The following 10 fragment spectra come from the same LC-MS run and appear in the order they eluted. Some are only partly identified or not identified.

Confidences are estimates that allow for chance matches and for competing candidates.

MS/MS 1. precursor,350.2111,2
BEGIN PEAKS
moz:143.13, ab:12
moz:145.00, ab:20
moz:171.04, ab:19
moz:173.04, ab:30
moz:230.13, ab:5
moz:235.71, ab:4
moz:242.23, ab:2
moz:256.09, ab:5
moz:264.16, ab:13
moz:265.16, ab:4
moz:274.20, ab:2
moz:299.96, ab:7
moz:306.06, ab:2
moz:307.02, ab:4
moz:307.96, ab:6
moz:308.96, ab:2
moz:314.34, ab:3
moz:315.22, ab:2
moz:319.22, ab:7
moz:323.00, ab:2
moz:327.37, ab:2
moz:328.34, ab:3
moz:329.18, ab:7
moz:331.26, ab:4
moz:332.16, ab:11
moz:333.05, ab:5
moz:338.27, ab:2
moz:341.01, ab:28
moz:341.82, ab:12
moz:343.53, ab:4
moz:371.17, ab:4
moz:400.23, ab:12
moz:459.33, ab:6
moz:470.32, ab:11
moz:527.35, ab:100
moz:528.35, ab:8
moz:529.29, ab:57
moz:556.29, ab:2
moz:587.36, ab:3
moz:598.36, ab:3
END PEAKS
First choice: TAGPVVR
Probability: 75%
Explained peaks: y2 +VR 274.20, y4 +PV 470.32, y5 +G 527.35, y5^2 264.16, y6 +A 598.36, b2 +TA 173.04, b3 +G 230.13, a2 145.00, parent-H2O^2 341.01, y5 isotope 528.35

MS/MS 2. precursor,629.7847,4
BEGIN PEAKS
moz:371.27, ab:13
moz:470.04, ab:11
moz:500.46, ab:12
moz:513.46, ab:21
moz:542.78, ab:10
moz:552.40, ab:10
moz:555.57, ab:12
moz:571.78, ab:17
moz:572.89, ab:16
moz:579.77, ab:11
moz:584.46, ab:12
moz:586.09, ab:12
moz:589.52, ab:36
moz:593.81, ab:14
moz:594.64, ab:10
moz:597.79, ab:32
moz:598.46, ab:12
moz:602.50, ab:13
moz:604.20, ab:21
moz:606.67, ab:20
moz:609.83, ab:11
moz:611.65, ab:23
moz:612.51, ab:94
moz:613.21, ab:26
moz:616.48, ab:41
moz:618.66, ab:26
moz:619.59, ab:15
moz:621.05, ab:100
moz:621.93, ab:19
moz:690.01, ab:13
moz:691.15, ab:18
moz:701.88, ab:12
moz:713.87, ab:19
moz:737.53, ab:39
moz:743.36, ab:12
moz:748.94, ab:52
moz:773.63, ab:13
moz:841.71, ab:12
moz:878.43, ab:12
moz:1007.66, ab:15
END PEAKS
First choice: unassigned

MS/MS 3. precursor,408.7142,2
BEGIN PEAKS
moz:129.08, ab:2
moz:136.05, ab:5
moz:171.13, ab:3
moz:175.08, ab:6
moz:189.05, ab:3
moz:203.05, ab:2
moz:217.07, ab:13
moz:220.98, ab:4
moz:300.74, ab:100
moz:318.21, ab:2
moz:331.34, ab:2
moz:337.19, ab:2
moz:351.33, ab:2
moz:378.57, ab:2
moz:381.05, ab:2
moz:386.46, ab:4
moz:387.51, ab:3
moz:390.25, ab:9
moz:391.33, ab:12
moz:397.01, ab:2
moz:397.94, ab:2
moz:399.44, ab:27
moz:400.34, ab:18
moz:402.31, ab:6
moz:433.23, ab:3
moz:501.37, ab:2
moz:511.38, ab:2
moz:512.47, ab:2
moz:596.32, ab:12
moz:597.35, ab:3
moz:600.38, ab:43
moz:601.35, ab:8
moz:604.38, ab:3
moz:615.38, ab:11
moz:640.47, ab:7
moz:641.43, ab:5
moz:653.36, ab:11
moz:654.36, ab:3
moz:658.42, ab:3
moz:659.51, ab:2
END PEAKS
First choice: not identified

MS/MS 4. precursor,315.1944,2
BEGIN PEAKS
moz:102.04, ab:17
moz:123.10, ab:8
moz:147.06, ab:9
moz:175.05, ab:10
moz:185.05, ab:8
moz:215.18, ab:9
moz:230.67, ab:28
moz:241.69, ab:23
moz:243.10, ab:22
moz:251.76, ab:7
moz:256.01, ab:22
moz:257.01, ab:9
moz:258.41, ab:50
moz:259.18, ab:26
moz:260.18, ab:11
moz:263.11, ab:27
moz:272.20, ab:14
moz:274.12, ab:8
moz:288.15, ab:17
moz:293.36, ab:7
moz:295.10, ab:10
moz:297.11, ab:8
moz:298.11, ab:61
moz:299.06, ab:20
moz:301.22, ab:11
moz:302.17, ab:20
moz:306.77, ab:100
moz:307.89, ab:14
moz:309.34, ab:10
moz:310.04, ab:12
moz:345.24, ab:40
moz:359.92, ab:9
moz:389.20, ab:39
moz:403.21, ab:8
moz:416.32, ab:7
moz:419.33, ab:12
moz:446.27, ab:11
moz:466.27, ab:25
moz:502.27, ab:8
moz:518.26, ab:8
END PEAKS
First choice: unassigned

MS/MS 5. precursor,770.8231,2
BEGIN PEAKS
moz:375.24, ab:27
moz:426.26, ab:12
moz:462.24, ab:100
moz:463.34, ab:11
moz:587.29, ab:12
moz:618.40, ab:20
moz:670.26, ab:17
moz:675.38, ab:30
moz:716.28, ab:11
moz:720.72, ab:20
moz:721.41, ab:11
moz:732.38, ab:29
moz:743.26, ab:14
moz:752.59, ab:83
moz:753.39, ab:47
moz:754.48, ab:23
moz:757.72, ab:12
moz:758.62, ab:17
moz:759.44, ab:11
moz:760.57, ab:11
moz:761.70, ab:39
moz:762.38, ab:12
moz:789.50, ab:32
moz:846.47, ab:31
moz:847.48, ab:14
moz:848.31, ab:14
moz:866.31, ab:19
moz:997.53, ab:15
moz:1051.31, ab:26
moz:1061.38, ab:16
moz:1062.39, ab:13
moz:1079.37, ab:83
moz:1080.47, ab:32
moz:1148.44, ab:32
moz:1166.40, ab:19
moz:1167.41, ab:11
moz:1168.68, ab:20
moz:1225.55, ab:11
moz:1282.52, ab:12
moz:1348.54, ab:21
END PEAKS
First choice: no reliable match

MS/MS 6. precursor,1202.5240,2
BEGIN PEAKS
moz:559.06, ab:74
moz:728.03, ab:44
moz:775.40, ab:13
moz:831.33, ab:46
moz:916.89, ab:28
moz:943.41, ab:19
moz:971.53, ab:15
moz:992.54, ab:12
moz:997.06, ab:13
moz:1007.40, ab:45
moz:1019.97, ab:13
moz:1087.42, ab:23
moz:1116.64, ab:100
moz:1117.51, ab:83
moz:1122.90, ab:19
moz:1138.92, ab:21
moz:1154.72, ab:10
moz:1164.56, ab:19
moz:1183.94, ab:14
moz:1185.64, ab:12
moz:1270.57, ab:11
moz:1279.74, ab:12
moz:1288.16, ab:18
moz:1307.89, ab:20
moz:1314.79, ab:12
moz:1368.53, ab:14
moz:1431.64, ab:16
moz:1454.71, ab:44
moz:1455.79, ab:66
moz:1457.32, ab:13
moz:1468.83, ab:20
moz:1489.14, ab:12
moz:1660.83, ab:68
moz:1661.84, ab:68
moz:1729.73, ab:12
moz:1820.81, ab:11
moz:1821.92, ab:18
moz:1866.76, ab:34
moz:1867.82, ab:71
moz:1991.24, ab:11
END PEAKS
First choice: no reliable match

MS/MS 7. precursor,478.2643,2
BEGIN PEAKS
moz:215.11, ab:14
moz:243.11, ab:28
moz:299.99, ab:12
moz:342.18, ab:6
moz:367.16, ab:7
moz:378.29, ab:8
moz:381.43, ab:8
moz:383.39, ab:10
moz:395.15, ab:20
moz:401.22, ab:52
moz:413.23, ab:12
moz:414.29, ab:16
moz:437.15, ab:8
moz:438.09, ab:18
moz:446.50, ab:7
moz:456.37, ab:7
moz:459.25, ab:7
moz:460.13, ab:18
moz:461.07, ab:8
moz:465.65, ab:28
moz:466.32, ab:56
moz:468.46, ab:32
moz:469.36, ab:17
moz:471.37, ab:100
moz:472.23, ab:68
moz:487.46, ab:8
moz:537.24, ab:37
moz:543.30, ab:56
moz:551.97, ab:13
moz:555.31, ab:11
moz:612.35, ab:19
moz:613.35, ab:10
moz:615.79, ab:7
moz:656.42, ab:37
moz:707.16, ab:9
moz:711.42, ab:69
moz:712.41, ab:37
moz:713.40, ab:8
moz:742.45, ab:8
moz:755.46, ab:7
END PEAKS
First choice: EAVLAAPER
Probability: 90%
Explained peaks: y3 +PER 401.22, y4 +A 472.23, y5 +A 543.30, y6 +L 656.42, y7 +V 755.46, y7^2 378.29, b4 413.23, b6 +AA 555.31, b4-H2O 395.15, a5 456.37

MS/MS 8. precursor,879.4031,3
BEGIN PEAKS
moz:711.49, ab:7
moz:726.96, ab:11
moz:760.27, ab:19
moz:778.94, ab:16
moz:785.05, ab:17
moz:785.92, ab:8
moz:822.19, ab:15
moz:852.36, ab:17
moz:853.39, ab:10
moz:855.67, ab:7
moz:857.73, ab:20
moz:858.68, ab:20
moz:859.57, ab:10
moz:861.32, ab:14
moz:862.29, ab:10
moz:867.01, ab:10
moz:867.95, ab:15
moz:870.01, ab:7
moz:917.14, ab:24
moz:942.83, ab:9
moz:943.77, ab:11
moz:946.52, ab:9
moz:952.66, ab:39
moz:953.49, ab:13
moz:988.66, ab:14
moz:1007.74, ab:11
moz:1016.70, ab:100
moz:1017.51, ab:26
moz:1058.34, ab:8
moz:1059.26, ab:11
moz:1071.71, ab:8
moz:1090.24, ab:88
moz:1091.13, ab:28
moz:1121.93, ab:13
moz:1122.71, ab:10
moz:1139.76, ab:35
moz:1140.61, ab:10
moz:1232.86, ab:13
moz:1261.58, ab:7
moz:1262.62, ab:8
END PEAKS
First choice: ATGEVM[Oxidation]GAADTFEAAFFKAEDAAGSR
Probability: 90%
Explained peaks: y17^2 917.14, y18^2 +A 952.66, y20^2 +GA 1016.70, y21^2 +M[Oxidation] 1090.24, y22^2 +V 1139.76, y22^3 760.27, y24^2 +GE 1232.86, y24^3 822.19, b17^2 867.01

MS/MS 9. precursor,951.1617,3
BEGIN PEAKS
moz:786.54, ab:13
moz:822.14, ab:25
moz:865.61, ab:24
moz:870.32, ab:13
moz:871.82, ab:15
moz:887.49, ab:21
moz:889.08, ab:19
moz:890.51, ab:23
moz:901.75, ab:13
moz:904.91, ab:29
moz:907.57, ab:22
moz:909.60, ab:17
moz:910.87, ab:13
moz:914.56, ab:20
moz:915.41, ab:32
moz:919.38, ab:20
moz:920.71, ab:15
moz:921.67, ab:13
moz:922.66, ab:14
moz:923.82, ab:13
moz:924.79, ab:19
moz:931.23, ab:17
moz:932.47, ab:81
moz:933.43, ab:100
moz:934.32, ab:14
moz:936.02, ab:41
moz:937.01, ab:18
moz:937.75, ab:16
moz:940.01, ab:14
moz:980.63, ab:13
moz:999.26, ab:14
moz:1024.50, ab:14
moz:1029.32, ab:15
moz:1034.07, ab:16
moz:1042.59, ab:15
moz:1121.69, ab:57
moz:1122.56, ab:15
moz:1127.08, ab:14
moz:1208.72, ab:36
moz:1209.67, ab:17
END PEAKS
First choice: unassigned

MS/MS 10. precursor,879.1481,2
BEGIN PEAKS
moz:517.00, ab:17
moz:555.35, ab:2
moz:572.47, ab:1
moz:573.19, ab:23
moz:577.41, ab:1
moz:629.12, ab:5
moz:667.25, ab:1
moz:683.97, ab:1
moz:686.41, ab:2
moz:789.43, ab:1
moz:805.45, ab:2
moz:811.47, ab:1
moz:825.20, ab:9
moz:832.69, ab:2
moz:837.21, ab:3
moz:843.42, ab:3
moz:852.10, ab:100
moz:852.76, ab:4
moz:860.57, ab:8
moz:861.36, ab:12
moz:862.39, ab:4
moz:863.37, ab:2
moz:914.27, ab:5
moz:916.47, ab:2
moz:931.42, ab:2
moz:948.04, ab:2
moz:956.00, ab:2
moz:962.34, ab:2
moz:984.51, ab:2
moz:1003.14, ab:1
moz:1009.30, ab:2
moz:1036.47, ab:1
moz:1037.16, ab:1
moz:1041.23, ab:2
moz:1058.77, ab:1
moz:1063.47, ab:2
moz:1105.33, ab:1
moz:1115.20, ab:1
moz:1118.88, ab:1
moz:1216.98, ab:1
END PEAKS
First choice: none found

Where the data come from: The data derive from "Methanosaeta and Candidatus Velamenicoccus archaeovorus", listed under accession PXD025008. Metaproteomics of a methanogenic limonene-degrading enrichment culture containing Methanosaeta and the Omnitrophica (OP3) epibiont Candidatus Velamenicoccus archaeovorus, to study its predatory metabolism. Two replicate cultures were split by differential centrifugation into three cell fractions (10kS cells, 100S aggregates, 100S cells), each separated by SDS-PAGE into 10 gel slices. Conditions of this sample: run type: fraction series; organism: Methanosaeta and Candidatus Velamenicoccus archaeovorus (enrichment culture); material: cells; medium: methanogenic medium with limonene as carbon source; extract: 10 000 S pellet (10kS cells); fraction: gel slice 01. Protease used: trypsin. Instrument used: LTQ Orbitrap Velos. Fragmentation used: CID. Fragments were measured at unit resolution, so match them within 0.5 m/z.